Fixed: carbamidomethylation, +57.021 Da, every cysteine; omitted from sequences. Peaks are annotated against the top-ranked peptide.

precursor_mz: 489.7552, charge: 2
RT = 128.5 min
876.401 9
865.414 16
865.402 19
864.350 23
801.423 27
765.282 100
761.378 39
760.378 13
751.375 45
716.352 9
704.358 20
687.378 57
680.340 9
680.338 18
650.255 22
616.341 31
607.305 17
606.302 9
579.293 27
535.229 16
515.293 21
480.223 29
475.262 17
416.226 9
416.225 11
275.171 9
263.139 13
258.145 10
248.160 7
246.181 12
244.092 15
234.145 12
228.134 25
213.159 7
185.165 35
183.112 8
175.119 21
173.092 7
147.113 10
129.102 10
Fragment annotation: 175.119: y(1), 480.223: y(4), 579.293: y(5), 680.340: y(6), 751.375: y(7), 865.414: y(8), 228.134: b(2), 416.225: y(4)-CH4SO, 515.293: y(5)-CH4SO, 616.341: y(6)-CH4SO, 687.378: y(7)-CH4SO, 801.423: y(8)-CH4SO, 258.145: int. TVG
Peptide matches: {"INATVGTM(+15.99)R": 0.99}
Mods: oxidation on M8; Molecular formula: C39H71N13O14S; Theoretical neutral mass: 977.4964 Da; Error: -0.6 ppm; Bonds covered: 6 of 8; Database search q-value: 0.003; Observed mass: 977.496 Da

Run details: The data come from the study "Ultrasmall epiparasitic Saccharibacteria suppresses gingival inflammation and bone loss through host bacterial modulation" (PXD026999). Taxon: Schaalia odontolytica. Conditions of this sample: material: cell wall; medium: brain heart infusion (BHI) broth; time: 24 h growth; extract: mutanolysin-released cell wall proteins. For digestion, trypsin was used. Note that the instrument was Orbitrap Fusion.